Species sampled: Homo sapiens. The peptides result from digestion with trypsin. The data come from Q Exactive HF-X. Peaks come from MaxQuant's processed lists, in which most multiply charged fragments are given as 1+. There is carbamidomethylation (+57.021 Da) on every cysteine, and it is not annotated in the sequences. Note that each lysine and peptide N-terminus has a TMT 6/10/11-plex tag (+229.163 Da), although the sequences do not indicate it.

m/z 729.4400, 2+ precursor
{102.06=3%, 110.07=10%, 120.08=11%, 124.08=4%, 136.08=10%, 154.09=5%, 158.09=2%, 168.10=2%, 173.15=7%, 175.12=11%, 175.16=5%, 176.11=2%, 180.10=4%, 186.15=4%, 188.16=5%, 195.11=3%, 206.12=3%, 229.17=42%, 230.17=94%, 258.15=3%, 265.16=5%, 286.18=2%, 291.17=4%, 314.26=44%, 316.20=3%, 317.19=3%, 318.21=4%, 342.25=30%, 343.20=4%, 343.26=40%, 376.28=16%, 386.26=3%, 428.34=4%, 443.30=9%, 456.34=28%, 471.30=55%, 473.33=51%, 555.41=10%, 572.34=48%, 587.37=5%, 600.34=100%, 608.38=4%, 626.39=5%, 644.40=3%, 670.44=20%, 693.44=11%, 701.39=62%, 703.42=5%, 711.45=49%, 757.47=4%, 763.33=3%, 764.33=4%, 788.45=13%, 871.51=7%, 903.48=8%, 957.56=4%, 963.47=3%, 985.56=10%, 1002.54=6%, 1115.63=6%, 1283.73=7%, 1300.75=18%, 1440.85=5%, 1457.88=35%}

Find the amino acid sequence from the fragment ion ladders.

A neutral mass of 1456.865 Da follows from the precursor at m/z 729.4400 with charge 2+.

In the y series, reading runs from the C-terminus and begins at water plus a proton (19.018):
y1 376.28: +357.26 = K(+229.16)
y2 473.33: +97.05 = P
y3 587.37: +114.04 = N
y5 788.45: +201.08 = a gap (could be N + S, in either order)
y6 903.48: +115.03 = D
y7 1002.54: +99.06 = V
y8 1115.63: +113.09 = L/I
End of the y ladder to MH+: 342.24 = L/I with the terminal +229.16

The b ions, taken from the N-terminus, build up from a proton (1.007):
b1 343.26: +342.25 = L/I with the terminal +229.16
b2 456.34: +113.08 = L/I
b3 555.41: +99.07 = V
b4 670.44: +115.03 = D
b5 757.47: +87.03 = S
b6 871.51: +114.04 = N
b7 985.56: +114.05 = N
Step from the last b ion to MH+ less water: 454.30 = a gap (could be K(+229.16) + P, in either order)

The match is LLVDSNNPK (calculated mass 1456.866 Da). The masses do not tell L from I, so that choice is not read from the ladders.

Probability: 99%
Ion assignments:
cleaved tag 230.17
b1 343.26
y1 376.28
a2 428.34
b2 456.34
y2 473.33
b3 555.41
y3 587.37
b4 670.44
b5 757.47
y5 788.45
b6 871.51
y6 903.48
a7 957.56
b7 985.56
y7 1002.54
y8 1115.63
parent 1457.88